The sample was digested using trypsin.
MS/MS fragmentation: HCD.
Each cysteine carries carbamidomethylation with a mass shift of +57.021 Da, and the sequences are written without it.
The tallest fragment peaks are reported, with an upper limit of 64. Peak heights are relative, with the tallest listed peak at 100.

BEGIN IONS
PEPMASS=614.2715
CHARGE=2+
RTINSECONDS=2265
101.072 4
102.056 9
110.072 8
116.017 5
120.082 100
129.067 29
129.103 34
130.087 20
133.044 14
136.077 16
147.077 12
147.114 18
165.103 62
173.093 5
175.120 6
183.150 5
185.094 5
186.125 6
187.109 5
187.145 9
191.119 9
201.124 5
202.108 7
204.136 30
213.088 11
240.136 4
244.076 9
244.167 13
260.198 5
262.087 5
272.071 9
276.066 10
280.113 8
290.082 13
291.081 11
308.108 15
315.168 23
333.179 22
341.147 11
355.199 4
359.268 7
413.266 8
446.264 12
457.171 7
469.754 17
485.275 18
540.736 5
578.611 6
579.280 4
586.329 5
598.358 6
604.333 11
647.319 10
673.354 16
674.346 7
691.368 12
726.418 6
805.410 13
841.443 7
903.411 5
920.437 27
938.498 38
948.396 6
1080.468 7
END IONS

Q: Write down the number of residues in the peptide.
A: Length: 11 residues.

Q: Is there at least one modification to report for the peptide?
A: Yes, as follows: deamidation on Q9.

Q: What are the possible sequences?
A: FCDNSSAIQ(deam)GK, probability 99%

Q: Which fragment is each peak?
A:
120.082 imm(F)
129.103 y1-H2O+
130.087 y1-NH3+
133.044 imm(C(cam))
147.114 y1+
186.125 y2-H2O+
187.109 y2-NH3+
204.136 y2+
280.113 a2+
308.108 b2+
315.168 y3-H2O+
333.179 y3+
446.264 y4+
540.736 y10++
604.333 y6+
673.354 y7-H2O+
691.368 y7+
805.410 y8+
903.411 y9-NH3+
920.437 y9+
1080.468 y10+